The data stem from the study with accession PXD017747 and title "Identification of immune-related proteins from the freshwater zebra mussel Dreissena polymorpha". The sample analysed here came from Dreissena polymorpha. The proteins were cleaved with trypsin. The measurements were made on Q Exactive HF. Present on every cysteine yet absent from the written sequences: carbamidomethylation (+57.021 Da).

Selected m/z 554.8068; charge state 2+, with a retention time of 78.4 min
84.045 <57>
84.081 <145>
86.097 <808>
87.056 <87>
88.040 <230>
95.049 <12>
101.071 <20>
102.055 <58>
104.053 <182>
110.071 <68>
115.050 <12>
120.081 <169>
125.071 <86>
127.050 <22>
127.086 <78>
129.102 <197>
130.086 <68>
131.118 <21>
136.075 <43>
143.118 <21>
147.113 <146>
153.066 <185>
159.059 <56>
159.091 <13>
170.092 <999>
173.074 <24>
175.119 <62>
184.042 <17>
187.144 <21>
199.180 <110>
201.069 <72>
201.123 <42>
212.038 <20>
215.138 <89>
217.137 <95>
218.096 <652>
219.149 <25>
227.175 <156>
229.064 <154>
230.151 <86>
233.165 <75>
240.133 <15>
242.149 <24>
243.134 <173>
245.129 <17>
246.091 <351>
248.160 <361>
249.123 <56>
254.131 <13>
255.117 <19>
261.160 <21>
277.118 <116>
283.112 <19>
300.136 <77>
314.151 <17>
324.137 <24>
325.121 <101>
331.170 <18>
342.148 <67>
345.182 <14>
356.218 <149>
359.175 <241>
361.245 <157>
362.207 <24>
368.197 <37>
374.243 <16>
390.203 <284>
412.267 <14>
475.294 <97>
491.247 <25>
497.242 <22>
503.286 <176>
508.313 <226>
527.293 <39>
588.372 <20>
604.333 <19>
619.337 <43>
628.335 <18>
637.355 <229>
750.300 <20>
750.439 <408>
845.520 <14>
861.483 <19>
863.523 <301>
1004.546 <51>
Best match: NMLLEFITK
Certainty: firm, 99%
Alternative assignments: none
Formula: C51H85N11O14S | Explained intensity: 69%
Ion assignments:
84.045  imm E-H2O
84.081  imm K-NH3
86.097  imm L/I
87.056  a1
102.055  imm E
104.053  imm M
120.081  imm F
129.102  y1-H2O
130.086  y1-NH3
147.113  y1
187.144  internal IT-CO
199.180  internal LL-CO
215.138  internal IT
218.096  a2
227.175  internal LL
229.064  b2-NH3
230.151  y2-H2O
233.165  internal FI-CO
243.134  internal LE
246.091  b2
248.160  y2
249.123  internal EF-CO
261.160  internal FI
277.118  internal EF
342.148  b3-NH3
356.218  internal LLE
359.175  b3
361.245  y3
362.207  internal FIT
390.203  internal LEF
491.247  internal EFIT
503.286  internal LLEF
508.313  y4
637.355  y5
750.439  y6
845.520  y7-H2O
863.523  y7